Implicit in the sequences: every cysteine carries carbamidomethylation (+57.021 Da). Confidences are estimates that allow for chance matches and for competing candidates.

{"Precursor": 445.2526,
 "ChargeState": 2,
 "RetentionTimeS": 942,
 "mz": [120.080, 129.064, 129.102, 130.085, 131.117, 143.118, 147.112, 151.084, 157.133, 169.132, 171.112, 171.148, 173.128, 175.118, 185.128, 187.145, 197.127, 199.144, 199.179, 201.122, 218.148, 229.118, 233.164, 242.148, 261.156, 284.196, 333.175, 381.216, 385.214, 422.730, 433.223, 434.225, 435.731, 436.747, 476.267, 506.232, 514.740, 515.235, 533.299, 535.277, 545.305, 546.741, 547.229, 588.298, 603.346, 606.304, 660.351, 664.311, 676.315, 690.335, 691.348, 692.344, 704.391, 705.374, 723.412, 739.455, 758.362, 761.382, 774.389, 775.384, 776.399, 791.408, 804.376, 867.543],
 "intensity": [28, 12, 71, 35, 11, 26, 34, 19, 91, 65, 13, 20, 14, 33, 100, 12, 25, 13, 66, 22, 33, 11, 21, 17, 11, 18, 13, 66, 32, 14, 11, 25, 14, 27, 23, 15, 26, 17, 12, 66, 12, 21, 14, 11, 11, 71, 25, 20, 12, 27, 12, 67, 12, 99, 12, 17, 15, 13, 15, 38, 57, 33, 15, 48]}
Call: LAVATTDAK
Match confidence: confident, 99%
Also possible: none close
PTMs: none
Calculated mass: 888.4916 Da
Error: -1.1 ppm
Explained intensity: 43%
Backbone bonds with an ion: 8 of 8
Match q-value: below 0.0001
Source protein: Elongator complex protein 2 (elpc-2, Q9NEW7)
Protein positions: 762-770
Peaks accounted for:
y1	147.112
y2	218.148
y3	333.175
y4	434.225
y5	535.277
y6	606.304
y7	705.374
y8	776.399
b2	185.128
b3	284.196
y1-H2O	129.102
y1-NH3	130.085
y2-NH3	201.122
y6-H2O	588.298
a2	157.133
parent-NH3²⁺	436.747
internal AVA	242.148

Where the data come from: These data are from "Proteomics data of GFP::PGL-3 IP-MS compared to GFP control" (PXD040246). The sample is from Caenorhabditis elegans. Sample details: material: embryos; treatment: heat stress (26 °C); extract: GFP-Trap immunoprecipitation. Enzyme used for proteolysis: trypsin. The peptide ions were fragmented by HCD; the mass spectrometer was Orbitrap Exploris 480.